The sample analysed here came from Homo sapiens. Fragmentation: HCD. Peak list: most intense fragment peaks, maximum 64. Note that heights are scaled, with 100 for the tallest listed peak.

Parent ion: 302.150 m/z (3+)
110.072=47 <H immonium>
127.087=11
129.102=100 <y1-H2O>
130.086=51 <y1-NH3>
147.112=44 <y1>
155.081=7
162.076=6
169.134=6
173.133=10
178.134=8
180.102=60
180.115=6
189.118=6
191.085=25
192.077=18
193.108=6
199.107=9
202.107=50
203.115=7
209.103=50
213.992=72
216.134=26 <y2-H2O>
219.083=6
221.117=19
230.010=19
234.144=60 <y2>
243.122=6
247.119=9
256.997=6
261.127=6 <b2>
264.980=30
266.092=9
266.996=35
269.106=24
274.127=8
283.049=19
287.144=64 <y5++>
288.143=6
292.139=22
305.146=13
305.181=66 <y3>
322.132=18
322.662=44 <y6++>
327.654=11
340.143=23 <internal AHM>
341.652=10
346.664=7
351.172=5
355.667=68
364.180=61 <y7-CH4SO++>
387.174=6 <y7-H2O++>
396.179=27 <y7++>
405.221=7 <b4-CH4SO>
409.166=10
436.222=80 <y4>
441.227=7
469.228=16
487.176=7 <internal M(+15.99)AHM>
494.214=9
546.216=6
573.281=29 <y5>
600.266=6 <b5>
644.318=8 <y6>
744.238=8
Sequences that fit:
#1 LM(+15.99)AHMASK, probability 99%
PTMs: oxidation on M2; Share of listed intensity explained: 50%; Bonds covered: 7 of 7; Organism: Homo sapiens; Order not shown by the fragments: none